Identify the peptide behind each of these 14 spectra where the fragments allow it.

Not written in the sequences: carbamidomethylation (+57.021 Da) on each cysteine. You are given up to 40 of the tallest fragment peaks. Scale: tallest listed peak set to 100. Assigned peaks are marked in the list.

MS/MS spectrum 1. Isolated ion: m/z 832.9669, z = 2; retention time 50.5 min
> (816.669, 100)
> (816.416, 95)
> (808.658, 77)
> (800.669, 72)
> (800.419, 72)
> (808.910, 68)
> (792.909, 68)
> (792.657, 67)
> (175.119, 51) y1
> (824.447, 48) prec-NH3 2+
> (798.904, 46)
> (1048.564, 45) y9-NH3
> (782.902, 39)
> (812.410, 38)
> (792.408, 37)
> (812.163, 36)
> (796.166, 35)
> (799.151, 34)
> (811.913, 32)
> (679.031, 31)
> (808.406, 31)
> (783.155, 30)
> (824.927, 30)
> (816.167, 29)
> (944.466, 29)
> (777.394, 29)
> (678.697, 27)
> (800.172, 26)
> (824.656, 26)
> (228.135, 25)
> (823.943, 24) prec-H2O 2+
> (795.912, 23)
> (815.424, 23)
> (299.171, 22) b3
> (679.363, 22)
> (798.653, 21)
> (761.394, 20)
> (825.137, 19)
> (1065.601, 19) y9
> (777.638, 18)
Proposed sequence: IQGSTIPINQARPNR
Confidence: 60%
Observed mass: 1663.919 Da

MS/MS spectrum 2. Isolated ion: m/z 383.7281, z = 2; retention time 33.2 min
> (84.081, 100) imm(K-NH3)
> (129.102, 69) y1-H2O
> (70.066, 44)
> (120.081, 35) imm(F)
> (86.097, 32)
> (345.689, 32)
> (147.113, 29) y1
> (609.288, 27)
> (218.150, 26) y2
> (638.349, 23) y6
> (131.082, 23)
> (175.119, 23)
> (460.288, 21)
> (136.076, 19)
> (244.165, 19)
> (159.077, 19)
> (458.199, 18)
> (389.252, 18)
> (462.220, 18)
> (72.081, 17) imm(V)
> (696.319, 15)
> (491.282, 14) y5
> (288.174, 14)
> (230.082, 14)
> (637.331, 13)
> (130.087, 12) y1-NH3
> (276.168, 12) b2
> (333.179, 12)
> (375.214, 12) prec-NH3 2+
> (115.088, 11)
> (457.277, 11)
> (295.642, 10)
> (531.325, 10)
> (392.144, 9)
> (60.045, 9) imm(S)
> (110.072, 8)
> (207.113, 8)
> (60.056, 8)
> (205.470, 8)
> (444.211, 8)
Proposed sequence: KFSVSAK
Confidence: 90%
Share of listed intensity explained: 43%
Backbone bonds with an ion: 4 of 6
Organism: Homo sapiens
Observed mass: 765.442 Da

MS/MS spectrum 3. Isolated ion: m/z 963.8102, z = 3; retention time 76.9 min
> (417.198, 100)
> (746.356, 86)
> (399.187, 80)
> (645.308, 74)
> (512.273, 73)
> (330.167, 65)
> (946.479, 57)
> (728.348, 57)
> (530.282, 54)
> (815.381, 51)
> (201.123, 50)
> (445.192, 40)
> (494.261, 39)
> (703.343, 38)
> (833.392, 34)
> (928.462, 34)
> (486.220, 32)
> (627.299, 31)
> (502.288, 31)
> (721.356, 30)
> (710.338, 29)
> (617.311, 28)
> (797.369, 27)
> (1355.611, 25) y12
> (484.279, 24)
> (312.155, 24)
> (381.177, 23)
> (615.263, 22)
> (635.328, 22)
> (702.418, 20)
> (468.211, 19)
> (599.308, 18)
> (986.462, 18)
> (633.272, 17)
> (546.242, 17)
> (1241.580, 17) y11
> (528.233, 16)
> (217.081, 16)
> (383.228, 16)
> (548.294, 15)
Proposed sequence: KNNHHLFTTTINLNSMNDGWYGALK
Confidence: 60%
Observed mass: 2888.409 Da

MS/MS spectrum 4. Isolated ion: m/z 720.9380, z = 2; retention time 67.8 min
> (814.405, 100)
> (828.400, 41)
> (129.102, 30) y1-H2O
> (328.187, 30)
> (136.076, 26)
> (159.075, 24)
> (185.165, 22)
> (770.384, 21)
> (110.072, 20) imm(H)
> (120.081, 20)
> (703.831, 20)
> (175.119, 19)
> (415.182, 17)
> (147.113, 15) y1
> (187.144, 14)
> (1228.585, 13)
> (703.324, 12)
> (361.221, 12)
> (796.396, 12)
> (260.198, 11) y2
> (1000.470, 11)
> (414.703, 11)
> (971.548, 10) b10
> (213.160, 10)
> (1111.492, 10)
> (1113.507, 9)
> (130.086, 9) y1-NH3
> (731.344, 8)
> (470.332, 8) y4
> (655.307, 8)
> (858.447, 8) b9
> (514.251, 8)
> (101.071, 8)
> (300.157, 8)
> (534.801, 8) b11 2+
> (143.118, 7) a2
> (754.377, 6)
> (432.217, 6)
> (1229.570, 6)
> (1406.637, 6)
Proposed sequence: GLGVHHSGILPILK
Confidence: 90%
Share of listed intensity explained: 20%
Backbone bonds with an ion: 5 of 13
Organism: Homo sapiens
Observed mass: 1439.861 Da

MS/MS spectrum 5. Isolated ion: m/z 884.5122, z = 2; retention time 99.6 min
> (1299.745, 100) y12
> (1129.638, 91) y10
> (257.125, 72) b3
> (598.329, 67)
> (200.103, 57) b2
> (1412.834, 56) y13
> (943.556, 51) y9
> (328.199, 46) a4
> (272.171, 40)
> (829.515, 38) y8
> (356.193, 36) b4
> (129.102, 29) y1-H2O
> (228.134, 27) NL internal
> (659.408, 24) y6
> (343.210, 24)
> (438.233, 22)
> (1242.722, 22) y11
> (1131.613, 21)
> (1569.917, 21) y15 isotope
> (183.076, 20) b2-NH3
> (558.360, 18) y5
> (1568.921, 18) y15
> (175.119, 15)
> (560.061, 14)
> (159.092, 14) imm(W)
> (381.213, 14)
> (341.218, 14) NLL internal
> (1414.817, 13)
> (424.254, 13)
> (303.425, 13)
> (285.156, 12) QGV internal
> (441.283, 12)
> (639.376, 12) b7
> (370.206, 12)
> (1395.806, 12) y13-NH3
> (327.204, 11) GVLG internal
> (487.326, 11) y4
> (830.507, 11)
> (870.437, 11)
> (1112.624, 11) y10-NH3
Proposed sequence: AQGVLGLWNGLTANLLK
Confidence: 99%
Share of listed intensity explained: 73%
Backbone bonds with an ion: 11 of 16
Organism: Homo sapiens
Observed mass: 1767.010 Da

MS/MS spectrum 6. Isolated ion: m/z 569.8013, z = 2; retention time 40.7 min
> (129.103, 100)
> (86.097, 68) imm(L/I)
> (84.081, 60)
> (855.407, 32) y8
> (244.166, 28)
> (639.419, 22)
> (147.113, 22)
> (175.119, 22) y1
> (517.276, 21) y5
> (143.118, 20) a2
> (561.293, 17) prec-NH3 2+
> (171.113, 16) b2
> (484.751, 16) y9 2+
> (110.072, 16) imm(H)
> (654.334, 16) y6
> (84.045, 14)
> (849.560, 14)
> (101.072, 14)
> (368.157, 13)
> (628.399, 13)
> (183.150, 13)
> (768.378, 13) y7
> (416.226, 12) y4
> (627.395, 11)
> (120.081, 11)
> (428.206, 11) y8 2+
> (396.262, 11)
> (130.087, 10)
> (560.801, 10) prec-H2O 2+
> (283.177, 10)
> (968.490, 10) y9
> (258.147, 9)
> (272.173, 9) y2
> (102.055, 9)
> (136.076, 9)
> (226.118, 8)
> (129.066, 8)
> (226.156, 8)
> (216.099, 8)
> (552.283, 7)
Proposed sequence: GLLSNHTGSPR
Confidence: 99%
Share of listed intensity explained: 42%
Backbone bonds with an ion: 8 of 10
Organism: Homo sapiens
Observed mass: 1137.588 Da

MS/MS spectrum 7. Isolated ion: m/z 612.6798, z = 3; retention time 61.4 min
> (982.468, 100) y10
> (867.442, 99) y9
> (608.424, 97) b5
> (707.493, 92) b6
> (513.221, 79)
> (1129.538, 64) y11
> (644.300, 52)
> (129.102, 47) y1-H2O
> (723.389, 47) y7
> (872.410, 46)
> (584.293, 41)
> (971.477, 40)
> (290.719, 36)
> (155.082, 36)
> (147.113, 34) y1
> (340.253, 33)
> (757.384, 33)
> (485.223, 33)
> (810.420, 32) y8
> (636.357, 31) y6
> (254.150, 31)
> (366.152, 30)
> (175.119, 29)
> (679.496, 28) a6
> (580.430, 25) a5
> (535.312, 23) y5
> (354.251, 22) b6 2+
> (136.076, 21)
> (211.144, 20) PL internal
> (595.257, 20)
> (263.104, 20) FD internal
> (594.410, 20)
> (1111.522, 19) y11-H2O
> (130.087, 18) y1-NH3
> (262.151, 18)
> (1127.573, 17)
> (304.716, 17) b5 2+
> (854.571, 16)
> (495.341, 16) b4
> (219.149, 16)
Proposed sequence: KRPLIVFDGSSTSTSIK
Confidence: 99%
Share of listed intensity explained: 57%
Backbone bonds with an ion: 10 of 16
Organism: Homo sapiens
Observed mass: 1835.018 Da

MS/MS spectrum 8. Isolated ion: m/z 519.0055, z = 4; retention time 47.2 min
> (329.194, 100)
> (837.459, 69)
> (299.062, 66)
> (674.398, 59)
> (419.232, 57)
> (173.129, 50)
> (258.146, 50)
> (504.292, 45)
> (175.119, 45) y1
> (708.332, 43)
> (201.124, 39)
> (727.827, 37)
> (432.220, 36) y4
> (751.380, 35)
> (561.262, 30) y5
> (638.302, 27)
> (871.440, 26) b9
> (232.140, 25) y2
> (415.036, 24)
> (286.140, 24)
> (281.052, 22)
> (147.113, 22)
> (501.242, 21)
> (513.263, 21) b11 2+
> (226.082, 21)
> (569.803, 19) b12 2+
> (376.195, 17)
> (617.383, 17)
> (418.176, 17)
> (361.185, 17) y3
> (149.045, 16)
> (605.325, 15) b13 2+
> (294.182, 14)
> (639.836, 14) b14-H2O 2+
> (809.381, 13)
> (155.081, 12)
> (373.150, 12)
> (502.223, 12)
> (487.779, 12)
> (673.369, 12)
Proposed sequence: KGTGLGYGHPGLASSEEAEGR
Confidence: 90%
Share of listed intensity explained: 21%
Backbone bonds with an ion: 9 of 20
Organism: Homo sapiens
Observed mass: 2071.993 Da

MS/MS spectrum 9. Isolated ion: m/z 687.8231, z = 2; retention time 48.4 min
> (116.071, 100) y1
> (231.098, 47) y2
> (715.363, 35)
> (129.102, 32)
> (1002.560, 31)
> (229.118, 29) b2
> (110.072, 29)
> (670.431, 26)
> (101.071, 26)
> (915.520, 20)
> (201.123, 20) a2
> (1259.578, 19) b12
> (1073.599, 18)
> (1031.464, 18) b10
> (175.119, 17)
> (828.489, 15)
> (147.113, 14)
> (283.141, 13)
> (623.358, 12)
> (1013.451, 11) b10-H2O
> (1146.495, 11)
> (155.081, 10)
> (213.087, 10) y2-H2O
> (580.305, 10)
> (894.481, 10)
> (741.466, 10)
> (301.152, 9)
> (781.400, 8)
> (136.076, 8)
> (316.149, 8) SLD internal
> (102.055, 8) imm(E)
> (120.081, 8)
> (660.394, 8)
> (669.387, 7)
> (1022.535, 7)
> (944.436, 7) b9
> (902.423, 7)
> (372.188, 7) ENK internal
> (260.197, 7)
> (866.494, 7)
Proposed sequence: LDENKGGTESLDP
Confidence: 90%
Share of listed intensity explained: 41%
Backbone bonds with an ion: 5 of 12
Organism: Homo sapiens
Observed mass: 1373.632 Da

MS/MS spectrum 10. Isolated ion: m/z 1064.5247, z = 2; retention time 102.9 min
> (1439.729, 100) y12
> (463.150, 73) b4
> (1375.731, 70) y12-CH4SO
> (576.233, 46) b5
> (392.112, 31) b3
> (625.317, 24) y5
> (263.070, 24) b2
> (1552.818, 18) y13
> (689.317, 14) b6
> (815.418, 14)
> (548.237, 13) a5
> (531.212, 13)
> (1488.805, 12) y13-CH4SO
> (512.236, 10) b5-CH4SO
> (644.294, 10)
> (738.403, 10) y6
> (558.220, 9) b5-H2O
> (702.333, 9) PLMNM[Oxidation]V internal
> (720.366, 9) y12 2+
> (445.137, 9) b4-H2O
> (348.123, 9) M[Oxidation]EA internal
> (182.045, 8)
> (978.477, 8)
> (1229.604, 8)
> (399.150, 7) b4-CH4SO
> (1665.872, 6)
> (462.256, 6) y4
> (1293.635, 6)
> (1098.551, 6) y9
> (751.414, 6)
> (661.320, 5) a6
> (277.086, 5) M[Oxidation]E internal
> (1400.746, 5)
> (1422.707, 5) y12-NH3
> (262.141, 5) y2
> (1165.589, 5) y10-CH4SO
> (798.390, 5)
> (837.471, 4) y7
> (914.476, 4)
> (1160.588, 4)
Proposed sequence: DM[Oxidation]EALLPLMNM[Oxidation]VIYSIDK
Confidence: 95%
Share of listed intensity explained: 85%
Backbone bonds with an ion: 11 of 17
Organism: Homo sapiens
Observed mass: 2127.035 Da

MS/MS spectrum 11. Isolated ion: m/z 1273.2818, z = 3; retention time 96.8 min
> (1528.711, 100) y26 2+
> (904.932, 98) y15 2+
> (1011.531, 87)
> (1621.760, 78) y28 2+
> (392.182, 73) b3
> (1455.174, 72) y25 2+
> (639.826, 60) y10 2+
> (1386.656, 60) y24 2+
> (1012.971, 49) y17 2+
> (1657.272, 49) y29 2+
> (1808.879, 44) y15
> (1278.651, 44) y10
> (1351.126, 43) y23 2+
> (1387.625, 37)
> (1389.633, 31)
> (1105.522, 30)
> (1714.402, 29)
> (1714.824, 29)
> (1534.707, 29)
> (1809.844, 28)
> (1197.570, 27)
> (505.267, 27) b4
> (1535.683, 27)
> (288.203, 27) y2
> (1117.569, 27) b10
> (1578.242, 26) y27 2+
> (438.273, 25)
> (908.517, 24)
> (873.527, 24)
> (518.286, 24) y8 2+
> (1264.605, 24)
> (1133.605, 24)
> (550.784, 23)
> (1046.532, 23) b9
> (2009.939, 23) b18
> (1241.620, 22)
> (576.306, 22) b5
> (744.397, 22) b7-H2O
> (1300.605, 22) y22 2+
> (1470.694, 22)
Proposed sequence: DLYLASVFHATAFELDTDGNPFDQDIYGREELR
Confidence: 90%
Share of listed intensity explained: 65%
Backbone bonds with an ion: 14 of 32
Organism: Homo sapiens
Observed mass: 3816.824 Da

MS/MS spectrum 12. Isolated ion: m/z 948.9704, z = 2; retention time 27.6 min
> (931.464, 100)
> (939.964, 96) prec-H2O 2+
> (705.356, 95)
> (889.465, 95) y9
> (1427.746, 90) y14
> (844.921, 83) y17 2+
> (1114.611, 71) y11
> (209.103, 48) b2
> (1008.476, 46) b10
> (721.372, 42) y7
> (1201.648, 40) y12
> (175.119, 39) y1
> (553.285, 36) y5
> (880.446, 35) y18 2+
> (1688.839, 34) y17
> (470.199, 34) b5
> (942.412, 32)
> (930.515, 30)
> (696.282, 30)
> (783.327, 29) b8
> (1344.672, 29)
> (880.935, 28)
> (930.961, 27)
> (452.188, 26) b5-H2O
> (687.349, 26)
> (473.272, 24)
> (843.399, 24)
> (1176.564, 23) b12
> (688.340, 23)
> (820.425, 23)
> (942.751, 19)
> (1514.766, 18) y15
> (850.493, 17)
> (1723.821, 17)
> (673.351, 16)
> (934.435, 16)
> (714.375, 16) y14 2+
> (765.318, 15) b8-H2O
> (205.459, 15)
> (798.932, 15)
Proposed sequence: HASSSPESPKPAPAPGSHR
Confidence: 99%
Share of listed intensity explained: 60%
Backbone bonds with an ion: 10 of 18
Organism: Homo sapiens
Observed mass: 1895.926 Da

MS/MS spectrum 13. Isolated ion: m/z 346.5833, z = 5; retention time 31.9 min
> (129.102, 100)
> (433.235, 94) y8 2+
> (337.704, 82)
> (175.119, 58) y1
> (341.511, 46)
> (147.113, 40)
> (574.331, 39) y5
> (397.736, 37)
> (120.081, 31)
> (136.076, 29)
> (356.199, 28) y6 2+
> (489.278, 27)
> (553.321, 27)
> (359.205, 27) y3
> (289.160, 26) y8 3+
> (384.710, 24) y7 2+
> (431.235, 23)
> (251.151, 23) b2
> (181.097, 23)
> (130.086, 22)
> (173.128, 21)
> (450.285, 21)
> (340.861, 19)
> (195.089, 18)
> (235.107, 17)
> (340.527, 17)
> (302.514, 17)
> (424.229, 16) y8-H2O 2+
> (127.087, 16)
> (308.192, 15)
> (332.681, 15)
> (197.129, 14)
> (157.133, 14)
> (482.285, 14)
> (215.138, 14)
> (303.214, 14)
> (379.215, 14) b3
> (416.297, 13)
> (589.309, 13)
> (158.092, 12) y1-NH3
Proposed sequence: IHQEGDALPGHSKPSR
Confidence: 99%
Share of listed intensity explained: 32%
Backbone bonds with an ion: 8 of 15
Organism: Homo sapiens
Observed mass: 1727.880 Da

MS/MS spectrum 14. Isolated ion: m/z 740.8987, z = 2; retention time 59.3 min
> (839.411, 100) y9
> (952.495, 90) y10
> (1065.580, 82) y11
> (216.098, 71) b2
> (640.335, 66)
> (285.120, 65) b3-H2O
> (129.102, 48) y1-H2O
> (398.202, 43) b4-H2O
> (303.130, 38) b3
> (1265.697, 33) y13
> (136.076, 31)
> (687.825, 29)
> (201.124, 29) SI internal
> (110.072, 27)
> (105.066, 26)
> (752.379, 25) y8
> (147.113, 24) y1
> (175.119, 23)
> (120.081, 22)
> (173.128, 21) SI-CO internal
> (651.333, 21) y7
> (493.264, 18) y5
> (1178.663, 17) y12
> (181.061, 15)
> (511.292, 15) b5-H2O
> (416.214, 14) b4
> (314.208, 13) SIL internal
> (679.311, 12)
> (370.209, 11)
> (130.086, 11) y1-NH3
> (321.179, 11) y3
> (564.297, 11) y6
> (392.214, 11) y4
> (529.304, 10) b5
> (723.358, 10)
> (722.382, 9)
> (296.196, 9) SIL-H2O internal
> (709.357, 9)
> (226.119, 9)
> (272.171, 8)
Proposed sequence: SQSILISTSATASSK
Confidence: 99%
Share of listed intensity explained: 73%
Backbone bonds with an ion: 12 of 14
Organism: Homo sapiens
Observed mass: 1479.783 Da

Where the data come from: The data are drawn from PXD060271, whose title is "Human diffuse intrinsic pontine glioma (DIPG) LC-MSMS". Sample from Homo sapiens. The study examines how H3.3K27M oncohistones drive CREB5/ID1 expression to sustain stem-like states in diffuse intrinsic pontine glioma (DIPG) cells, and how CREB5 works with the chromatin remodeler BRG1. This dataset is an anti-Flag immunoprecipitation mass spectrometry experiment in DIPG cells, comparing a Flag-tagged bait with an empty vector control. The sample: material: cells; extract: anti-Flag immunoprecipitation. The proteins were cleaved with trypsin. Recorded with HCD fragmentation (instrument: Q Exactive HF).